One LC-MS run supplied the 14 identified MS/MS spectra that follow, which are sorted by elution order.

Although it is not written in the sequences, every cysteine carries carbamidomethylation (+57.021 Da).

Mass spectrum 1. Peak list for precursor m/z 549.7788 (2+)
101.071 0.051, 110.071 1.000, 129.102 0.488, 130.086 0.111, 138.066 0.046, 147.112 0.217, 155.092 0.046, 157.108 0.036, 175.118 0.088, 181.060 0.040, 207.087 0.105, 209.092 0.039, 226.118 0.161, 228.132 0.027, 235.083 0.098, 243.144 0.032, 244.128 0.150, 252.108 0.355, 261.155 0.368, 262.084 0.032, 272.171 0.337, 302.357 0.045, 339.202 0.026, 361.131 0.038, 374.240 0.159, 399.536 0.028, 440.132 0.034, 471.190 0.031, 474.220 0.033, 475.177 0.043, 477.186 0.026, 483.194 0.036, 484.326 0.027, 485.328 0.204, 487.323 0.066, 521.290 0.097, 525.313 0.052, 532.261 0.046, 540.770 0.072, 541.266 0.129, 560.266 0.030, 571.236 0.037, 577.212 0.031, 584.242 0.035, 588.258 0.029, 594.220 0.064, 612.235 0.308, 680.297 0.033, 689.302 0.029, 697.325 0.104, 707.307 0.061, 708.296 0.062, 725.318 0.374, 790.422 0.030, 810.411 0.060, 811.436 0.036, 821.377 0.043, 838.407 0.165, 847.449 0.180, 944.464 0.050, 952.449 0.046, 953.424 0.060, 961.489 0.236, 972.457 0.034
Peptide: HNGSSEILNK
Posterior probability: 99%
Close rivals: -
Formula: C45H75N15O17
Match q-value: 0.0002
Observed mass: 1097.543 Da
Matched peaks:
147.11 y1
261.16 y2
374.24 y3
487.32 y4
790.42 y7
847.45 y8
961.49 y9
252.11 b2
483.19 b5
612.24 b6
725.32 b7
838.41 b8
952.45 b9
129.10 y1-H2O
130.09 y1-NH3
243.14 y2-H2O
244.13 y2-NH3
944.46 y9-NH3
235.08 b2-NH3
594.22 b6-H2O
707.31 b7-H2O
708.30 b7-NH3
821.38 b8-NH3
584.24 a6
697.33 a7
810.41 a8
540.77 p-H2O++
541.27 p-NH3++
228.13 int. LN
361.13 int. GSSE
110.07 immonium H

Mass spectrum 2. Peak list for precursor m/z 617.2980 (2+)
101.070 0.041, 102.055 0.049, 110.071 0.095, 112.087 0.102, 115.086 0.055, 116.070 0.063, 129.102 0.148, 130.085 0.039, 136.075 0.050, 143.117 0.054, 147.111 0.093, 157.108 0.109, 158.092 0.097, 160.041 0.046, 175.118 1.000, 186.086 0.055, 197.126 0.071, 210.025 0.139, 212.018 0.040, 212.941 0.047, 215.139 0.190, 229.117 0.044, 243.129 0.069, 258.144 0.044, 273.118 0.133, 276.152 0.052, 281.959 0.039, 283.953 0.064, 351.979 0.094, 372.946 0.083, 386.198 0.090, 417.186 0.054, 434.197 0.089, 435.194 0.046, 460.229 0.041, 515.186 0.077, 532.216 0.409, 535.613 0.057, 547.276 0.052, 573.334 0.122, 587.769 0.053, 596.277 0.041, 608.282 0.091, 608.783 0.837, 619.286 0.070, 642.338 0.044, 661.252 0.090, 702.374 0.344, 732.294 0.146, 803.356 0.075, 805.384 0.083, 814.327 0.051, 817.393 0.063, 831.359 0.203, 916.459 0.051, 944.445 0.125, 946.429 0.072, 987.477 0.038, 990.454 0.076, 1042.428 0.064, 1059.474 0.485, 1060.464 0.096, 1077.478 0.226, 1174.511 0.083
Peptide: (ac)-MSGVREELDR
Posterior probability: 95%
Close rivals: -
Formula: C49H84N16O19S
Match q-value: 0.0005
Observed mass: 1232.581 Da
Matched peaks:
175.12 y1
417.19 b4
831.36 b7
944.45 b8
1059.47 b9
157.11 y1-H2O
158.09 y1-NH3
273.12 y2-NH3
386.20 y3-NH3
814.33 b7-NH3
1042.43 b9-NH3
803.36 a7
916.46 a8
608.28 p-H2O++
608.78 p-NH3++
215.14 int. EL-CO
229.12 int. LD
243.13 int. EL
102.06 immonium E
112.09 immonium R-NH3
1060.46 b9 M+1

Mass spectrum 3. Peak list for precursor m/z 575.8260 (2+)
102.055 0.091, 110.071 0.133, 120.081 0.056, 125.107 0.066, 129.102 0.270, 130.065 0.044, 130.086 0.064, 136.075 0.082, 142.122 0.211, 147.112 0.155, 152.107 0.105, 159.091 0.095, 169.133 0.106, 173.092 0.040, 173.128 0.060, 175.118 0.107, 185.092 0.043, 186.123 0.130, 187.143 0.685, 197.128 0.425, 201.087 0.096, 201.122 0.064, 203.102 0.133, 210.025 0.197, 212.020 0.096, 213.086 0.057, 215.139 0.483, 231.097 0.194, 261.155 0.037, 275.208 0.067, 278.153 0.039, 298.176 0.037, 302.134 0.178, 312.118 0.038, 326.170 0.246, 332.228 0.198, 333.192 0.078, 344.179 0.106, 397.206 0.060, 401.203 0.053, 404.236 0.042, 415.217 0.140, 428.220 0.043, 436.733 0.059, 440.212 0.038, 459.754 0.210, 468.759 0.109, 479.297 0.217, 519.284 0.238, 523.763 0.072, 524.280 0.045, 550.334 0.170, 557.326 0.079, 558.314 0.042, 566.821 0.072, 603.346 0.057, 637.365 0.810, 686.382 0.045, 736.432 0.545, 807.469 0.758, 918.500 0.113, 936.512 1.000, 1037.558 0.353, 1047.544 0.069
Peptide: LTEAVSAFGKK
Posterior probability: 99%
Close rivals: -
Formula: C52H87N13O16
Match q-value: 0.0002
Observed mass: 1149.637 Da
Matched peaks:
147.11 y1
275.21 y2
332.23 y3
479.30 y4
550.33 y5
637.37 y6
736.43 y7
807.47 y8
404.24 y8++
936.51 y9
468.76 y9++
1037.56 y10
519.28 y10++
215.14 b2
344.18 b3
415.22 b4
129.10 y1-H2O
130.09 y1-NH3
918.50 y9-H2O
459.75 y9-H2O++
197.13 b2-H2O
326.17 b3-H2O
397.21 b4-H2O
187.14 a2
566.82 p-H2O++
173.09 int. EA-CO
186.12 int. GK
201.09 int. EA
203.10 int. TE-CO
213.09 int. TE-H2O
231.10 int. TE
302.13 int. TEA
333.19 int. FGK
401.20 int. TEAV
102.06 immonium E
120.08 immonium F

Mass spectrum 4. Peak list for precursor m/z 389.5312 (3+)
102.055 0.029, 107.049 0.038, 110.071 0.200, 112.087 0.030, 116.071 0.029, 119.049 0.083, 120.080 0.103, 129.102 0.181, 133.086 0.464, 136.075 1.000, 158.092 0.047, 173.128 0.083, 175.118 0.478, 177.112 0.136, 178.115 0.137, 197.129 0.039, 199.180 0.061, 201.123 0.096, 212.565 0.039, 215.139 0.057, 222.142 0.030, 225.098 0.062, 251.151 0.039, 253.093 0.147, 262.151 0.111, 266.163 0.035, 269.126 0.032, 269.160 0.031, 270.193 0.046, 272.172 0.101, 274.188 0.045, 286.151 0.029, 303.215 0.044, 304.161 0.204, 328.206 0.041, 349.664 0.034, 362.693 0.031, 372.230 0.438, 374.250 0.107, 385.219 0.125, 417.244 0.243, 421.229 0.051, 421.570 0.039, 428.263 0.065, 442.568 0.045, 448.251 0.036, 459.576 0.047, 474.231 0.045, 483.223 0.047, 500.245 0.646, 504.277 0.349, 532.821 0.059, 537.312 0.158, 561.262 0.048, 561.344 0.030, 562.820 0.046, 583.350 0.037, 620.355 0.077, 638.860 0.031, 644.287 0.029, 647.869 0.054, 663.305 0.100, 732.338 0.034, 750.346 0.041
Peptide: RLDDYSLER
Posterior probability: 99%
Close rivals: -
Formula: C49H79N15O18
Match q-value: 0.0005
Observed mass: 1165.572 Da
Matched peaks:
175.12 y1
304.16 y2
417.24 y3
504.28 y4
270.19 b2
385.22 b3
500.25 b4
663.31 b5
750.35 b6
158.09 y1-NH3
286.15 y2-H2O
483.22 b4-NH3
173.13 int. SL-CO
201.12 int. SL
102.06 immonium E
112.09 immonium R-NH3
136.08 immonium Y

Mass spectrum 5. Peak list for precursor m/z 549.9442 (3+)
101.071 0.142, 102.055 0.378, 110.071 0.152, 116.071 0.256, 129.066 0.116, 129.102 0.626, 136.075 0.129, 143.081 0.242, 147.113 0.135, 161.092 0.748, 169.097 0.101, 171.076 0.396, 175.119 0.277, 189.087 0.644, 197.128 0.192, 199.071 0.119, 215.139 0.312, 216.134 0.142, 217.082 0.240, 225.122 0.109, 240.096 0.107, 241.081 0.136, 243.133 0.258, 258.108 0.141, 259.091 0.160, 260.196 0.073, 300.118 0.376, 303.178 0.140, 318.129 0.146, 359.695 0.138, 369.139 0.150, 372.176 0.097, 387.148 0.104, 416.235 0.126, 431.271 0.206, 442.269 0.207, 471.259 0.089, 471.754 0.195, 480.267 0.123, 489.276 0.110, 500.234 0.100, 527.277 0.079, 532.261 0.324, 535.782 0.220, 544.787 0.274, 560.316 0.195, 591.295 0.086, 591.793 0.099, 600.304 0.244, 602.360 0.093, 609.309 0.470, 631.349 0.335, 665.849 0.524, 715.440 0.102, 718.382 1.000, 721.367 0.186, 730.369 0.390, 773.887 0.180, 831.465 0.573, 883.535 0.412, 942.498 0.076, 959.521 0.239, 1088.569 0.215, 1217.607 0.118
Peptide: TSELEEQLSAEKQR
Posterior probability: 99%
Close rivals: -
Formula: C67H114N20O28
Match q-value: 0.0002
Observed mass: 1646.811 Da
Matched peaks:
175.12 y1
303.18 y2
431.27 y3
560.32 y4
631.35 y5
718.38 y6
359.70 y6++
831.47 y7
416.24 y7++
959.52 y8
480.27 y8++
1088.57 y9
544.79 y9++
1217.61 y10
609.31 y10++
665.85 y11++
730.37 y12++
773.89 y13++
189.09 b2
318.13 b3
942.50 y8-NH3
471.26 y8-H2O++
471.75 y8-NH3++
535.78 y9-H2O++
600.30 y10-H2O++
721.37 y12-H2O++
171.08 b2-H2O
300.12 b3-H2O
161.09 a2
199.07 int. SE-H2O
215.14 int. EL-CO
217.08 int. SE
225.12 int. EL-H2O
240.10 int. EQ-H2O
241.08 int. EE-H2O
243.13 int. EL
258.11 int. EQ
259.09 int. EE
369.14 int. EEQ-H2O
372.18 int. ELE
387.15 int. EEQ
500.23 int. LEEQ
101.07 immonium Q
102.06 immonium E

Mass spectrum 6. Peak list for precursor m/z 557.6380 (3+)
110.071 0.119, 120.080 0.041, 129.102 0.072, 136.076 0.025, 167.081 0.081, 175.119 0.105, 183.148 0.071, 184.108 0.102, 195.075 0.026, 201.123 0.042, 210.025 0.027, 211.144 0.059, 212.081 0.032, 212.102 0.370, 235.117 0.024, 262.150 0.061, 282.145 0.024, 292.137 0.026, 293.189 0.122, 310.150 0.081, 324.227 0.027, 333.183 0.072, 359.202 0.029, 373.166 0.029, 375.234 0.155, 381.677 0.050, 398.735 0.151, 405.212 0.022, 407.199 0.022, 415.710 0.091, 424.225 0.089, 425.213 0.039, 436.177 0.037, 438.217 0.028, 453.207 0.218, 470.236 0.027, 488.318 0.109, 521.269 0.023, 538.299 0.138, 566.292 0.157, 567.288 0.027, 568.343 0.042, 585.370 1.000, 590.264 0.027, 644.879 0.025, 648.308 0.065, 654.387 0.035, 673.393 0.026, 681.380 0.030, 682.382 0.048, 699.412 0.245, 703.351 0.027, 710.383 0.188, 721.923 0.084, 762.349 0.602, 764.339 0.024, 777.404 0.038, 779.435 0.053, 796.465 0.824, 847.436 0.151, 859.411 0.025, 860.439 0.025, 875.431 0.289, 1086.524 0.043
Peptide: ATHPPSGNLPNPLLSR
Posterior probability: 99%
Close rivals: -
Formula: C73H119N23O22
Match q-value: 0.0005
Observed mass: 1669.892 Da
Matched peaks:
175.12 y1
262.15 y2
375.23 y3
488.32 y4
585.37 y5
293.19 y5++
699.41 y6
796.47 y7
398.74 y7++
681.38 y13++
310.15 b3
407.20 b4
648.31 b7
762.35 b8
381.68 b8++
875.43 b9
438.22 b9++
1086.52 b11
568.34 y5-NH3
682.38 y6-NH3
779.44 y7-NH3
292.14 b3-H2O
373.17 b8-NH3++
847.44 a9
183.15 int. LP-CO
184.11 int. PN-CO
201.12 int. LS
211.14 int. LP
212.10 int. PN
235.12 int. HP
282.15 int. PPS
324.23 int. PLL
453.21 int. PPSGN
566.29 int. PPSGNL
110.07 immonium H
567.29 int. PPSGNL M+1

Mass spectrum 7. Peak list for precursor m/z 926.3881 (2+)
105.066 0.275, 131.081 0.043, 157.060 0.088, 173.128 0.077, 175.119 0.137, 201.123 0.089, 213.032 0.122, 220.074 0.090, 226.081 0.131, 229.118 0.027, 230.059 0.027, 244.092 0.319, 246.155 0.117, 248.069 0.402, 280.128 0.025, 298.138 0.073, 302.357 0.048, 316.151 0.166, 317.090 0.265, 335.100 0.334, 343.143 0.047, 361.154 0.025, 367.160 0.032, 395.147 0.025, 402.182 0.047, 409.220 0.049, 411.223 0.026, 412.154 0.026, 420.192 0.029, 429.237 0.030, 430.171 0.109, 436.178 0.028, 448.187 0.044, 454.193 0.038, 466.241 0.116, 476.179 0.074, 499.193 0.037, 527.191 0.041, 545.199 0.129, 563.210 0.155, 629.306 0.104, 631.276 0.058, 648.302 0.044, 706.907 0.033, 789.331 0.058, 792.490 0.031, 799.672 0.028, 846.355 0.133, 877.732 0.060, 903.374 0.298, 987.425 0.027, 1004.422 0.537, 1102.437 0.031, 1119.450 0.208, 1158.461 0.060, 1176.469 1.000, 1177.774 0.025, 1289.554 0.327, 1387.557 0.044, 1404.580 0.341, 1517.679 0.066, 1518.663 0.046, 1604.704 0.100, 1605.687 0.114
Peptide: SCSLDLGDTGGCYGYAR
Posterior probability: 99%
Close rivals: -
Formula: C75H114N22O29S2
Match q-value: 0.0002
Observed mass: 1850.762 Da
Matched peaks:
175.12 y1
246.16 y2
409.22 y3
466.24 y4
629.31 y5
789.33 y6
846.36 y7
903.37 y8
1004.42 y9
1119.45 y10
1176.47 y11
1289.55 y12
1404.58 y13
1517.68 y14
1604.70 y15
248.07 b2
335.10 b3
448.19 b4
563.21 b5
1158.46 y11-H2O
1387.56 y13-NH3
230.06 b2-H2O
317.09 b3-H2O
430.17 b4-H2O
545.20 b5-H2O
220.07 a2
420.19 a4
173.13 int. SL-CO
201.12 int. SL
229.12 int. LD
298.14 int. SLD-H2O
316.15 int. SLD
343.14 int. CSL-H2O
361.15 int. CSL
429.24 int. SLDL
476.18 int. CSLD
1518.66 y14 M+1
1605.69 y15 M+1

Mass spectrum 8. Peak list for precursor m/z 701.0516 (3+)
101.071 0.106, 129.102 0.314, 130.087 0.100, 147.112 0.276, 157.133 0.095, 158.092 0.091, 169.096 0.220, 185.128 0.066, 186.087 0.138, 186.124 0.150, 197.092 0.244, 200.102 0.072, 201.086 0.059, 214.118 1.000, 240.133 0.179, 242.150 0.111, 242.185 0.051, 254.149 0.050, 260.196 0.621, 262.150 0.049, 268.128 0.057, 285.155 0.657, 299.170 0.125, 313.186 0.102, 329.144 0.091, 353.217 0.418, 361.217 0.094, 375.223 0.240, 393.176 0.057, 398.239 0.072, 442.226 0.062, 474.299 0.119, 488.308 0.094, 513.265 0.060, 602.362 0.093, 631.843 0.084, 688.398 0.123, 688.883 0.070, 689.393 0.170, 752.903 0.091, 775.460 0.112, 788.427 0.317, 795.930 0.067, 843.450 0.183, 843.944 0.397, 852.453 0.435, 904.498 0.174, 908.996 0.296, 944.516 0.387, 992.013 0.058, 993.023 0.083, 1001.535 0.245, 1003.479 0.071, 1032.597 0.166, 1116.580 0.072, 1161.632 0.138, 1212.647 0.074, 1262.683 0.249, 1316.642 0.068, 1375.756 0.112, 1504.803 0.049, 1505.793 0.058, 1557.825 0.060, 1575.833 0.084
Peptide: VNALQAELTEKESSLIDLK
Posterior probability: 99%
Close rivals: -
Formula: C91H157N23O33
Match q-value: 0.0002
Observed mass: 2100.133 Da
Matched peaks:
147.11 y1
260.20 y2
375.22 y3
488.31 y4
775.46 y7
904.50 y8
1032.60 y9
1161.63 y10
1262.68 y11
631.84 y11++
1375.76 y12
1504.80 y13
752.90 y13++
1575.83 y14
788.43 y14++
852.45 y15++
909.00 y16++
944.52 y17++
1001.54 y18++
214.12 b2
285.16 b3
398.24 b4
129.10 y1-H2O
130.09 y1-NH3
242.19 y2-H2O
1557.83 y14-H2O
843.45 y15-H2O++
843.94 y15-NH3++
993.02 y18-NH3++
197.09 b2-NH3
268.13 b3-NH3
186.12 a2
157.13 int. AL-CO
158.09 int. NA-CO
185.13 int. AL
186.09 int. NA
200.10 int. QA
201.09 int. AE
242.15 int. LQ
299.17 int. NAL
313.19 int. ALQ
329.14 int. QAE
442.23 int. LQAE
101.07 immonium Q
1505.79 y13 M+1
Looks chimeric with: KKPDPLEIGYQAHLPPESLSQLVSR, charge 4, m/z 701.38; its peaks: y2 262.15, y3 361.22, y4 474.30, y5 602.36, y6 689.39, y11 1212.65

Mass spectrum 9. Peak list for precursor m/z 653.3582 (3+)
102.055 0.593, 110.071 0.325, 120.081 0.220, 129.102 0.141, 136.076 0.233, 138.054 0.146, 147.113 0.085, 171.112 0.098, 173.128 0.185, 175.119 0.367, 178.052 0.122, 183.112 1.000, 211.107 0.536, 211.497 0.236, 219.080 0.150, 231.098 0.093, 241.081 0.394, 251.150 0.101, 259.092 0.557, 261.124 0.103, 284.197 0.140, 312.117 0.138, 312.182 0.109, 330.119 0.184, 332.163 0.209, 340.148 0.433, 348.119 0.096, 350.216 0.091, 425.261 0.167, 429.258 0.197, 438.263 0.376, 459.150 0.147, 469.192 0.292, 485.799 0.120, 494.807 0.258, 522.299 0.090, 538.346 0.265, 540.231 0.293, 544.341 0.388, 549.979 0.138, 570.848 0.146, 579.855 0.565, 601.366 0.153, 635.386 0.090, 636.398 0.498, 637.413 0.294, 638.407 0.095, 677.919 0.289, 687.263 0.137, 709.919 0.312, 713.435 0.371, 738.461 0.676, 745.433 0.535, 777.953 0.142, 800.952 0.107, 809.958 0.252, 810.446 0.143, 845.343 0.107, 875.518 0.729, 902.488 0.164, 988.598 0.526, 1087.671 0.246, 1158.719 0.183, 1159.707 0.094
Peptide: (pyro)-QVEEAM(ox)LAVLHTVLLHR
Posterior probability: 99%
Close rivals: -
Formula: C87H144N24O25S
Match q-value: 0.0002
Observed mass: 1957.053 Da
Matched peaks:
175.12 y1
312.18 y2
425.26 y3
538.35 y4
637.41 y5
738.46 y6
875.52 y7
438.26 y7++
988.60 y8
494.81 y8++
1087.67 y9
544.34 y9++
1158.72 y10
579.86 y10++
636.40 y11++
709.92 y12++
745.43 y13++
809.96 y14++
211.11 b2
340.15 b3
469.19 b4
540.23 b5
687.26 b6
429.26 y7-H2O++
485.80 y8-H2O++
570.85 y10-H2O++
677.92 y12-CH4SO++
713.44 y13-CH4SO++
777.95 y14-CH4SO++
800.95 y14-H2O++
183.11 a2
171.11 int. AV
219.08 int. AM(ox)
231.10 int. EE-CO
241.08 int. EE-H2O
251.15 int. LH
259.09 int. EE
261.12 int. M(ox)L
284.20 int. LAV
332.16 int. AM(ox)L
348.12 int. EAM(ox)
350.22 int. VLH
102.06 immonium E
110.07 immonium H
638.41 y5 M+1
810.45 y14++ M+1
1159.71 y10 M+1

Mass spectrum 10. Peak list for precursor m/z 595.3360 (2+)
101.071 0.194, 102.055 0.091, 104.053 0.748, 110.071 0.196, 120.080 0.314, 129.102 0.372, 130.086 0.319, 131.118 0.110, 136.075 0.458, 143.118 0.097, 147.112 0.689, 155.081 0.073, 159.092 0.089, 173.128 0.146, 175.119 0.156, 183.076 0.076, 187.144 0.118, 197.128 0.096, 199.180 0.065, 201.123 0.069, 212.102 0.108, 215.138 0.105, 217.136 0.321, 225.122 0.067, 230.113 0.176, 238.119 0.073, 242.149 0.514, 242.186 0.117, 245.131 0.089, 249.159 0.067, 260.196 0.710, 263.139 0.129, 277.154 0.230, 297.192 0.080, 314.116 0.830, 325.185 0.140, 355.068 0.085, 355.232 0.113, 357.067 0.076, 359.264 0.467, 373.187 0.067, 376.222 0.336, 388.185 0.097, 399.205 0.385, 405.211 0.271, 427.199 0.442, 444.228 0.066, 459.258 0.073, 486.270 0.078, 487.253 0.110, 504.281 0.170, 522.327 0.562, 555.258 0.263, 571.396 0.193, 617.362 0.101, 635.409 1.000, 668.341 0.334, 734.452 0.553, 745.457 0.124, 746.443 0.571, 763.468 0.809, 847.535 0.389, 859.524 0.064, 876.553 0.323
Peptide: (pyro)-QAMLQLYVLK
Posterior probability: 99%
Close rivals: -
Formula: C56H92N12O14S
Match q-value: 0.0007
Observed mass: 1188.657 Da
Matched peaks:
147.11 y1
260.20 y2
359.26 y3
522.33 y4
635.41 y5
763.47 y6
876.55 y7
183.08 b2
314.12 b3
427.20 b4
555.26 b5
668.34 b6
129.10 y1-H2O
130.09 y1-NH3
242.19 y2-H2O
746.44 y6-NH3
859.52 y7-NH3
155.08 a2
399.21 a4
217.14 int. ML-CO
242.15 int. LQ
245.13 int. ML
249.16 int. LY-CO
263.14 int. YV
277.15 int. LY
355.23 int. LQL
373.19 int. MLQ
376.22 int. LYV
405.21 int. QLY
444.23 int. AMLQ
486.27 int. MLQL
504.28 int. QLYV
101.07 immonium Q
104.05 immonium M
136.08 immonium Y

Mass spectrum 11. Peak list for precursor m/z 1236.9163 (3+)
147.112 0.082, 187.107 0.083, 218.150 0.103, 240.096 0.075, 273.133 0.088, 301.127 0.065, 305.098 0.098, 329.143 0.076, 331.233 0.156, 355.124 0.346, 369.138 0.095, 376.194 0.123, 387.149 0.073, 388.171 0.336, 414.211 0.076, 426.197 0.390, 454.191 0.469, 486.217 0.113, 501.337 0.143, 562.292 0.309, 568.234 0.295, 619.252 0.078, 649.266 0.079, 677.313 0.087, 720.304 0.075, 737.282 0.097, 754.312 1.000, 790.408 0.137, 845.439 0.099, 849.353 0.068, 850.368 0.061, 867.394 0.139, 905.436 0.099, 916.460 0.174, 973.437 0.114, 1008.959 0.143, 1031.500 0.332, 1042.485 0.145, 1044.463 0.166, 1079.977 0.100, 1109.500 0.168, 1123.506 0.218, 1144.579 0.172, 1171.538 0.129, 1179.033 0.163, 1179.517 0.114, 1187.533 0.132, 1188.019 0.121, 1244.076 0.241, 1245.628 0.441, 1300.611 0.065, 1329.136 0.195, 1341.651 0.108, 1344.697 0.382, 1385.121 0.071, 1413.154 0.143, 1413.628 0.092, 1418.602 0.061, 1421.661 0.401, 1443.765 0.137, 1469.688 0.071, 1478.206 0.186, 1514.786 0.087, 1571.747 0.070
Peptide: (pyro)-QQDVNWLGQGLIQSAAANTCTQGLEHDLDSVNSR
Posterior probability: 99%
Close rivals: -
Formula: C154H242N48O57S
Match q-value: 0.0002
Observed mass: 3707.727 Da
Matched peaks:
376.19 y3
562.29 y5
677.31 y6
790.41 y7
905.44 y8
1042.49 y9
1171.54 y10
1341.65 y12
1469.69 y13
973.44 y17++
1008.96 y18++
1044.46 y19++
1079.98 y20++
1123.51 y21++
1187.53 y22++
1244.08 y23++
1300.61 y24++
1329.14 y25++
1421.66 y27++
1478.21 y28++
240.10 b2
355.12 b3
454.19 b4
568.23 b5
754.31 b6
867.39 b7
1109.50 b10
273.13 y5-NH3++
1179.03 y22-NH3++
1413.15 y27-NH3++
737.28 b6-NH3
850.37 b7-NH3
426.20 a4
187.11 int. SV
301.13 int. NW
329.14 int. DVN
414.21 int. NWL
1179.52 y22-NH3++ M+1
1188.02 y22++ M+1

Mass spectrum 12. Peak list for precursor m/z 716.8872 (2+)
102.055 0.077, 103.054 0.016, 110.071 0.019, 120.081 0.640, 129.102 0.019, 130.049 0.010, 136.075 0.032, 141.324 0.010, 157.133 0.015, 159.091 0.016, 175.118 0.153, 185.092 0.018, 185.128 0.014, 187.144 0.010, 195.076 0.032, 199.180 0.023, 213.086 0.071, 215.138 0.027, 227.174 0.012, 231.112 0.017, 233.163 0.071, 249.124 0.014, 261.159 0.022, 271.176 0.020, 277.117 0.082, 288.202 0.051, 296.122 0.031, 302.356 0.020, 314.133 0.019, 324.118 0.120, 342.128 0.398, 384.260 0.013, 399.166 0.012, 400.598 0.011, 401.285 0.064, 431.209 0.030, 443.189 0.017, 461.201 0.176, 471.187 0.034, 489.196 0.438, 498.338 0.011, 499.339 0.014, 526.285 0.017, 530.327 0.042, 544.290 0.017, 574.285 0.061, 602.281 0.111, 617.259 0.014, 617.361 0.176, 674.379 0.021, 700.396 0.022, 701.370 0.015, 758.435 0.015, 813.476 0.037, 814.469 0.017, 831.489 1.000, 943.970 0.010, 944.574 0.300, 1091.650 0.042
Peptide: (pyro)-QTEFIITSEILR
Posterior probability: 99%
Close rivals: -
Formula: C65H105N15O21
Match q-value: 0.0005
Observed mass: 1431.760 Da
Matched peaks:
175.12 y1
288.20 y2
401.29 y3
530.33 y4
617.36 y5
831.49 y7
944.57 y8
1091.65 y9
213.09 b2
342.13 b3
489.20 b4
602.28 b5
271.18 y2-NH3
384.26 y3-NH3
700.40 y6-H2O
813.48 y7-H2O
814.47 y7-NH3
195.08 b2-H2O
324.12 b3-H2O
471.19 b4-H2O
185.09 a2
314.13 a3
461.20 a4
574.29 a5
187.14 int. IT-CO
199.18 int. II-CO
215.14 int. IT
227.17 int. II
233.16 int. FI-CO
249.12 int. EF-CO
261.16 int. FI
277.12 int. EF
431.21 int. ITSE
102.06 immonium E
120.08 immonium F

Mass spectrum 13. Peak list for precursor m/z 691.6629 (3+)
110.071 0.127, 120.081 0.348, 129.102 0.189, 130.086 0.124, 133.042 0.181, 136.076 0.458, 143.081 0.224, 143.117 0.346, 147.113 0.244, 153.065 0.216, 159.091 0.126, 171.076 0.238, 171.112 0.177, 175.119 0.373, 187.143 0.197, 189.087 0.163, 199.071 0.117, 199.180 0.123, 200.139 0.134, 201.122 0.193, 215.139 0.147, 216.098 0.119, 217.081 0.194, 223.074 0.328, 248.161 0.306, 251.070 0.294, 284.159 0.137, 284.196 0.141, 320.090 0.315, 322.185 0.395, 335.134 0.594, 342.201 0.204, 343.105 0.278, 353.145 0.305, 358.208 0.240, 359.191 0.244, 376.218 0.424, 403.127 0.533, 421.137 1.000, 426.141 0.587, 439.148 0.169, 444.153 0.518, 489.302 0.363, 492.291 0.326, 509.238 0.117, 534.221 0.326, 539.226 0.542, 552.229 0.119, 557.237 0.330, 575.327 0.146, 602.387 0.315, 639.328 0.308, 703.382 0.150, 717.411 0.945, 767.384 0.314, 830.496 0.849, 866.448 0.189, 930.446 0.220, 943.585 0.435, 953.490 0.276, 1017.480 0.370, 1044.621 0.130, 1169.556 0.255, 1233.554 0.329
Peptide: (pyro)-QACTLLGISESYQM(ox)GIFR
Posterior probability: 99%
Close rivals: -
Formula: C90H141N23O29S2
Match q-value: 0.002
Observed mass: 2071.967 Da
Matched peaks:
175.12 y1
322.19 y2
492.29 y4
639.33 y5
767.38 y6
930.45 y7
1017.48 y8
509.24 y8++
1233.55 y10
343.11 b3
444.15 b4
557.24 b5
575.33 y5-CH4SO
703.38 y6-CH4SO
866.45 y7-CH4SO
953.49 y8-CH4SO
1169.56 y10-CH4SO
426.14 b4-H2O
539.23 b5-H2O
284.20 int. LLG
120.08 immonium F
133.04 immonium C(cam)
136.08 immonium Y

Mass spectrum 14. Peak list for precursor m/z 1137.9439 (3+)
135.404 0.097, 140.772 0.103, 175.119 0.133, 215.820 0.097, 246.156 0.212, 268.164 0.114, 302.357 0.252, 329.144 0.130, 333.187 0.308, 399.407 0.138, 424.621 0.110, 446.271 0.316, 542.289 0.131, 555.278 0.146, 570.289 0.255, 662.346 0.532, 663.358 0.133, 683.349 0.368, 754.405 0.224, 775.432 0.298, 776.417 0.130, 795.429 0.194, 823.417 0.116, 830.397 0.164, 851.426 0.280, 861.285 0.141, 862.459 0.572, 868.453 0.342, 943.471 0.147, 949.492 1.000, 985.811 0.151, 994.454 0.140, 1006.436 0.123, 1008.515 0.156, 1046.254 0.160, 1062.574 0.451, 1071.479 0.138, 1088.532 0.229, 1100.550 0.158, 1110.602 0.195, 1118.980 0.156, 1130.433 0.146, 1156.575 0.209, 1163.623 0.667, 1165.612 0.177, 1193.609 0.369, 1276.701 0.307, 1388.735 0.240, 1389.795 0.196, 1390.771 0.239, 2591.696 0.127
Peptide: IQEAQLANPEVPLGSAEQFLLTLSSISELSAR
Posterior probability: 99%
Close rivals: -
Formula: C150H247N39O51
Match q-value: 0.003
Observed mass: 3410.810 Da
Matched peaks:
175.12 y1
246.16 y2
333.19 y3
446.27 y4
662.35 y6
775.43 y7
862.46 y8
949.49 y9
1062.57 y10
1163.62 y11
1276.70 y12
1389.80 y13
570.29 b5
754.41 b7
868.45 b8
1193.61 b11
851.43 b8-NH3
542.29 a5
1165.61 a11
268.16 int. PLG
329.14 int. QEA
555.28 int. PLGSAE
663.36 y6 M+1

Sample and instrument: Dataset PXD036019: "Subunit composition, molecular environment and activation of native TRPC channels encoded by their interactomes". Organisms in this study: Mus musculus and Rattus norvegicus. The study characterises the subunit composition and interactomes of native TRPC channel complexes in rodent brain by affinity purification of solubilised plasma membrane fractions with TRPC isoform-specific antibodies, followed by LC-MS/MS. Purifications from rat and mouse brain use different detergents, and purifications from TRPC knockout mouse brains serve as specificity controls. The protein sample was treated with trypsin for digestion.